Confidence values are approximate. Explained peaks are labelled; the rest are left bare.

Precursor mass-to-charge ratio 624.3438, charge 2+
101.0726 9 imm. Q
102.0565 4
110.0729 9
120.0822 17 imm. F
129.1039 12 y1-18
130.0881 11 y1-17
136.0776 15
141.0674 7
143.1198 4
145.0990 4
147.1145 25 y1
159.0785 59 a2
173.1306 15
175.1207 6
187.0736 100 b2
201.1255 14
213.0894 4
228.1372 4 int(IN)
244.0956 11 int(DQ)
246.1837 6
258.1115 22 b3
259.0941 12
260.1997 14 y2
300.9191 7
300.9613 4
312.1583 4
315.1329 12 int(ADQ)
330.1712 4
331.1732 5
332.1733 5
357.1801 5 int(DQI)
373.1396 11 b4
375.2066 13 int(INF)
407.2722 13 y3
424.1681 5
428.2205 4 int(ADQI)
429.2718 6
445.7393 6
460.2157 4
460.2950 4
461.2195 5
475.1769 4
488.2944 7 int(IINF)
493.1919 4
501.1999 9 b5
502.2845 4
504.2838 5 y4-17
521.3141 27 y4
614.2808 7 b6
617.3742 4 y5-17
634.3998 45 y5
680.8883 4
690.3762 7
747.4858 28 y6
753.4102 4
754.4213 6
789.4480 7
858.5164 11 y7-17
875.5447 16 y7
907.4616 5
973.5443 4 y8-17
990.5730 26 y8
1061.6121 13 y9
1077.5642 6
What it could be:
1. DAADQIINFIK, confident
PTMs: none; Share of listed intensity explained: 72%; Bond coverage: 9 of 10

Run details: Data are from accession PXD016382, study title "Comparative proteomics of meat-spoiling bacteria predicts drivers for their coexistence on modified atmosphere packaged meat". Conditions of this sample: material: bacterial cells; medium: meat simulation medium; time: exponential growth phase. Digested with trypsin. Precursors were fragmented using HCD; instrument: Q Exactive HF-X.